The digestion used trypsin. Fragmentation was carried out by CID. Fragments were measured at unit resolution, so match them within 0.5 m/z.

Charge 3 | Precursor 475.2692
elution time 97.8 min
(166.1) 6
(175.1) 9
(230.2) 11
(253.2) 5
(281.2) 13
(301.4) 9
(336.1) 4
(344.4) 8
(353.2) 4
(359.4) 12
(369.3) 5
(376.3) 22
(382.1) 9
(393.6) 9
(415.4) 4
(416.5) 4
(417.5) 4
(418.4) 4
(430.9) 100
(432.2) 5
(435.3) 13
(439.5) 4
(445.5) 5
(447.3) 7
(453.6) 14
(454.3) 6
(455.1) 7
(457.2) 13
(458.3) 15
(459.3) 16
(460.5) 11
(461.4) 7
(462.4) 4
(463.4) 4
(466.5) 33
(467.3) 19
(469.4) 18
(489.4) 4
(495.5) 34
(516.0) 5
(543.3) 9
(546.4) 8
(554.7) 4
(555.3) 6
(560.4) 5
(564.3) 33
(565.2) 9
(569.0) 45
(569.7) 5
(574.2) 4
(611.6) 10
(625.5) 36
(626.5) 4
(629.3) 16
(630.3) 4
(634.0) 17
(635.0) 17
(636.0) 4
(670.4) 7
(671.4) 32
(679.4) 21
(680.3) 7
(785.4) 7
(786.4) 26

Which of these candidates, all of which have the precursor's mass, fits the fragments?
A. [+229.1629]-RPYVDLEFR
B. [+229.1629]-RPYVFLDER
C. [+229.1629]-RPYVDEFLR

C = [+229.1629]-RPYVDEFLR.

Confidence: confident
Fragment ions: 175.1 -> y1 | 435.3 -> y3 | 564.3 -> y4 | 679.4 -> y5 | 430.9 -> b5(2+) | 495.5 -> b6(2+) | 569.0 -> b7(2+) | 625.5 -> b8(2+) | 629.3 -> b3-17 | 469.4 -> precursor-18(3+) | 565.2 -> y4+i | 630.3 -> b3-17+i | 680.3 -> y5+i